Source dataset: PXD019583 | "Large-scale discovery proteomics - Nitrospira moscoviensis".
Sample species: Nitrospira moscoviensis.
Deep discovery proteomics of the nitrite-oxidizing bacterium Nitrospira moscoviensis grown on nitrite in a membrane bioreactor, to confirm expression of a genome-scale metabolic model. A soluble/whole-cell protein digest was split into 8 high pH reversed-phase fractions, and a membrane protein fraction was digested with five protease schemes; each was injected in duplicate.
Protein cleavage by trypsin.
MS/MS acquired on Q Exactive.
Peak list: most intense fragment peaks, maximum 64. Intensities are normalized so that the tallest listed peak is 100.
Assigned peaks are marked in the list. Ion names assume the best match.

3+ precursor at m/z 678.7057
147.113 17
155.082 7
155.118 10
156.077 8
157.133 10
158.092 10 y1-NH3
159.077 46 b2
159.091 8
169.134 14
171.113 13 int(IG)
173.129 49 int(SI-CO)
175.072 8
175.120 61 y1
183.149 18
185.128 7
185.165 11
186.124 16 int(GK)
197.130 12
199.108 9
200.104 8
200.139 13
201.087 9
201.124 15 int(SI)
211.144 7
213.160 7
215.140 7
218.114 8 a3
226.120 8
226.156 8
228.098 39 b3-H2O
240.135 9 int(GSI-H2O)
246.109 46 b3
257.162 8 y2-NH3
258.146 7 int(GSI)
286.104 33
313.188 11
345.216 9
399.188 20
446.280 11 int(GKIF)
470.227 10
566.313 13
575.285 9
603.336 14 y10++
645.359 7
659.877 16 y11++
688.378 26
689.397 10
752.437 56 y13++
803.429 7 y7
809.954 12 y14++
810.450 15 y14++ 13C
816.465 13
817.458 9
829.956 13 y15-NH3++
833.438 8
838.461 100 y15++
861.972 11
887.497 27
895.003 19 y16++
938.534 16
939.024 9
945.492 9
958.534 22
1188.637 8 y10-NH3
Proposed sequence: TGSIGDGKIFVRDLETAVR
Certainty: very high, 99%
PTMs: none; Molecular formula: C88H148N26O29; Error: +2.3 ppm; Bonds covered: 9 of 18; From protein: Nitrogen regulatory protein PII (glnB, A0A0K2G9Q0); Position in protein: 83-101; Measured neutral mass: 2033.095 Da; Residues the ladder does not order: T1-G2, G7-K8, F10-R12, D13-V18